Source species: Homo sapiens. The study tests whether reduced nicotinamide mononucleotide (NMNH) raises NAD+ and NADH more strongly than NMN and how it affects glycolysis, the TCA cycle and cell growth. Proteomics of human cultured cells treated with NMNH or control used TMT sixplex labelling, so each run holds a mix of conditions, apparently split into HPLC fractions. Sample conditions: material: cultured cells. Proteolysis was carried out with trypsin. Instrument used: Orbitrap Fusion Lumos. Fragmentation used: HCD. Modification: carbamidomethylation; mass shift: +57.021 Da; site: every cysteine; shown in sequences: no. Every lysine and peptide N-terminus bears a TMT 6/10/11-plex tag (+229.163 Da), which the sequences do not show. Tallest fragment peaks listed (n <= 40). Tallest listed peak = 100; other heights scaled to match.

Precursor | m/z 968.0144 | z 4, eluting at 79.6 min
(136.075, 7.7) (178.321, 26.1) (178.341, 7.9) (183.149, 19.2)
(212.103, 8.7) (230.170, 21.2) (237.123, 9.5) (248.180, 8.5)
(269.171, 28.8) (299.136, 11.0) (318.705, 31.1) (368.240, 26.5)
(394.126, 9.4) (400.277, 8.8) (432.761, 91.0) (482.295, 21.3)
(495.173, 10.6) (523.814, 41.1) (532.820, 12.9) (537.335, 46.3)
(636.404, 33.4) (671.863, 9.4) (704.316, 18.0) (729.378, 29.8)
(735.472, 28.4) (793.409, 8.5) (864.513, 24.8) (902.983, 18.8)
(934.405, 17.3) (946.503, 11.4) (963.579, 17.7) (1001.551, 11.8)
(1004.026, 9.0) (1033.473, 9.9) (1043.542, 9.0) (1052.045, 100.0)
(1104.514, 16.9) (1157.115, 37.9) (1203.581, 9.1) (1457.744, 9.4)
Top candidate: GLHVVEVTYDDVPIPNSPFKVAVTEGCQPSR
Match probability: 99%
Mods: only the fixed ones | Chemical formula: C167[13C]8H276N42[15N]2O52S | Calculated monoisotopic mass: 3868.0235 Da | Error: +1.3 ppm | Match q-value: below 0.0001 | Source protein: Filamin-B (FLNB, O75369) | Measured neutral mass: 3868.028 Da | Stretches of unproven order: G1-L2, Y9-D10, P13-I14, P15-N16, P18-K20, T24-E25, G26-R31
Peak identities:
136.075	imm(Y)
212.103	internal PN
230.170	intact tag
269.171	b3++
299.136	internal PNS
318.705	b4++
368.240	b5++
394.126	internal YDD
400.277	b2
432.761	b6++
482.295	b7++
495.173	internal TYDD
523.814	b8-H2O++
532.820	b8++
537.335	b3
636.404	b4
671.863	b10++
704.316	y6
729.378	b11++
735.472	b5
864.513	b6
902.983	y14++
934.405	y8
946.503	y15++
963.579	b7
1033.473	y9
1043.542	y17-NH3++
1052.045	y17++
1104.514	y10
1157.115	y19++
1203.581	y11
1457.744	b11